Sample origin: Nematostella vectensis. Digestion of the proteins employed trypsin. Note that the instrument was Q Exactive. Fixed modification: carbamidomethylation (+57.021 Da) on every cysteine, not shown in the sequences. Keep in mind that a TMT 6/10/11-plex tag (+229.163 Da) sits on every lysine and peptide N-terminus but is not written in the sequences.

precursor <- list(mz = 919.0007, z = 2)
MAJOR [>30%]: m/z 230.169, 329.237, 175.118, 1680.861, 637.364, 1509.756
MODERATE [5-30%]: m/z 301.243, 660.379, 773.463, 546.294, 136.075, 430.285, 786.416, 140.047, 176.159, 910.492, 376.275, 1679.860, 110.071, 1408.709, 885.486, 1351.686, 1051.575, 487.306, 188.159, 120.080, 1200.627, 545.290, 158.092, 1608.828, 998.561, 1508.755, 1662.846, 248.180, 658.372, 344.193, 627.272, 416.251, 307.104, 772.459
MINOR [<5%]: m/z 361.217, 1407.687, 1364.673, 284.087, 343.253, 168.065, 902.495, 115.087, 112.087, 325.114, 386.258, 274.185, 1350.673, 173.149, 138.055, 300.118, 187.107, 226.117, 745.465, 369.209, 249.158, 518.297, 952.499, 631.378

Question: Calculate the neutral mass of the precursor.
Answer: 1835.987 Da [(m/z − 1.00728) × 2].

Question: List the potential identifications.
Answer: VTGPSDVISDYISVR
Confidence: almost certain, 99%

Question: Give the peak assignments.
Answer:
immonium R-NH3 112.087
immonium Y 136.075
y1-NH3 158.092
y1 175.118
intact tag 230.169
y2 274.185
PSD internal 300.118
a1 301.243
b1 329.237
y3-NH3 344.193
y3 361.217
b2 430.285
b3 487.306
y5 637.364
b6 786.416
b7 885.486
precursor-NH3 2+ 910.492
y8 952.499
b8 998.561
y9 1051.575
b10 1200.627
y12 1350.673
y14 1508.755

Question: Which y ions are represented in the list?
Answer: y1, y2, y3, y5, y8, y9, y12 and y14.

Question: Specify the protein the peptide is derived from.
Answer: CARD domain-containing protein (NEMVEDRAFT_v1g160179, A7RLM8), residues 505 to 519.